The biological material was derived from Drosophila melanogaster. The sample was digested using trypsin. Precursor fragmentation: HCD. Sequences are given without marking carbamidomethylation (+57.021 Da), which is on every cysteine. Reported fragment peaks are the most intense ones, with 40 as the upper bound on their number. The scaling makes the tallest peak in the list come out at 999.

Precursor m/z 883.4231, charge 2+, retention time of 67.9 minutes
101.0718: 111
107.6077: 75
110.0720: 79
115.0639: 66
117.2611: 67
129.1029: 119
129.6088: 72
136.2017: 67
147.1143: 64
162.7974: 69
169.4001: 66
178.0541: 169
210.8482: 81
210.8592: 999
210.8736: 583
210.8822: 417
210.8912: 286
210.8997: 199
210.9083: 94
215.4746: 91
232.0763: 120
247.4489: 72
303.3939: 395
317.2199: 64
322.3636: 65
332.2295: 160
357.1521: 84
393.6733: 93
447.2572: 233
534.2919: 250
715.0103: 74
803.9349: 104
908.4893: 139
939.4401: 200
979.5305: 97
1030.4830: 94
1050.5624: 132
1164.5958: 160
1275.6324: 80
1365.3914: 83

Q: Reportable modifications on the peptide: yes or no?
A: Yes, this peptide carries deamidation on N13.

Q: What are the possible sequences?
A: {"ACQNQNAANFLSN[Deamidated]GKK": 0.99}

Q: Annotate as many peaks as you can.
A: y1 at 147.1143, y3 at 332.2295, y4 at 447.2572, y5 at 534.2919, y8 at 908.4893, y9 at 979.5305, y10 at 1050.5624, y11 at 1164.5958, b2 at 232.0763, y1-H2O at 129.1029, y12-NH3 at 1275.6324, NQN internal at 357.1521, immonium Q at 101.0718

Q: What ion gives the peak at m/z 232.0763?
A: You are looking at b2 at m/z 232.0763, which corresponds to the first 2 residues (AC), charge 1+.